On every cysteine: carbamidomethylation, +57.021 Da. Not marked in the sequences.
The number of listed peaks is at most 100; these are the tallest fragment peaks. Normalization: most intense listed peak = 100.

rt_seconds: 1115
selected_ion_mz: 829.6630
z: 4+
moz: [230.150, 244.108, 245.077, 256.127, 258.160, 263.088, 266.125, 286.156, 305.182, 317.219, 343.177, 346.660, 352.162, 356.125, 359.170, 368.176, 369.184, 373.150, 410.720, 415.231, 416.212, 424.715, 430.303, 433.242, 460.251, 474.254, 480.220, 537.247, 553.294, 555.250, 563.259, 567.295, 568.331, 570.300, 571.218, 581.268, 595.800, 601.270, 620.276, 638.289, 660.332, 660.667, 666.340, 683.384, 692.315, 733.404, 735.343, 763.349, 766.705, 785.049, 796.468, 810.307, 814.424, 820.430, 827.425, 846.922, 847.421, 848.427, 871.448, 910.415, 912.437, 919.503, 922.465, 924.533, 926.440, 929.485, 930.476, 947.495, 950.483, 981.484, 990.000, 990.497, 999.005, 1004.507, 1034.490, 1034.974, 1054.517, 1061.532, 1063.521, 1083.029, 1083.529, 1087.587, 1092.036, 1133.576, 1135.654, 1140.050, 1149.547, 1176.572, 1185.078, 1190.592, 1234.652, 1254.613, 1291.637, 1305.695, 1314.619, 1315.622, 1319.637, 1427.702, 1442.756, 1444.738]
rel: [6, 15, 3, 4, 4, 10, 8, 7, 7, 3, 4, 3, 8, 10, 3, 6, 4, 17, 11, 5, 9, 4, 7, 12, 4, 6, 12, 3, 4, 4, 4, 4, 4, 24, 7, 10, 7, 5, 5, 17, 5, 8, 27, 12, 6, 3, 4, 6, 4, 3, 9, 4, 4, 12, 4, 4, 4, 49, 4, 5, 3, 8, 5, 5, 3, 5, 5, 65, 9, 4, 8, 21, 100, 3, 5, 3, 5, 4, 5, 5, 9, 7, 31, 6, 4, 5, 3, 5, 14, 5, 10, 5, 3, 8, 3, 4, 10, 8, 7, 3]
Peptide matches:
1. VDHQTGPIVWGEPGTNGQHAFYQLIHQGTK 99%
Calculated mass: 3314.6221 Da
Cleavages seen: 23 of 29
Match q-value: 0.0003
From protein: Glucose-6-phosphate isomerase (Gpi, P06745)
Location: 371-400
Taxon: Mus musculus
Peak labels: 305.18 is y3, 433.24 is y4, 570.30 is y5, 683.38 is y6, 796.47 is y7, 924.53 is y8, 1087.59 is y9, 1234.65 is y10, 1305.70 is y11, 1442.76 is y12, 814.42 is y14^2, 871.45 is y15^2, 950.48 is y17^2, 999.01 is y18^2, 666.34 is y18^3, 1063.52 is y19^2, 1092.04 is y20^2, 1185.08 is y21^2, 352.16 is b3, 480.22 is b4, 581.27 is b5, 638.29 is b6, 735.34 is b7, 368.18 is b7^2, 848.43 is b8, 424.72 is b8^2, 947.50 is b9, 474.25 is b9^2, 1133.58 is b10, 567.30 is b10^2, 1190.59 is b11, 595.80 is b11^2, 1319.64 is b12, 660.33 is b12^2, 230.15 is y2-H2O, 415.23 is y4-H2O, 416.21 is y4-NH3, 990.00 is y18-H2O^2, 990.50 is y18-NH3^2, 1054.52 is y19-H2O^2, 1083.03 is y20-H2O^2, 1083.53 is y20-NH3^2, 1176.57 is y21-NH3^2, 563.26 is b5-H2O, 620.28 is b6-H2O, 359.17 is b7-H2O^2, 929.49 is b9-H2O, 930.48 is b9-NH3, 820.43 is a8, 919.50 is a9, 1291.64 is a12, 244.11 is WG internal, 256.13 is TGP internal, 258.16 is VW-CO internal, 266.13 is HQ internal, 286.16 is VW internal, 343.18 is VWG internal, 373.15 is WGE internal, 555.25 is PGTNGQ internal

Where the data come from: The sample analysed here came from Mus musculus. Sample conditions: material: brain tryptic digest; dose: 500 ng peptide injected. The digesting enzyme was trypsin. Spectra were recorded on Q Exactive using HCD fragmentation.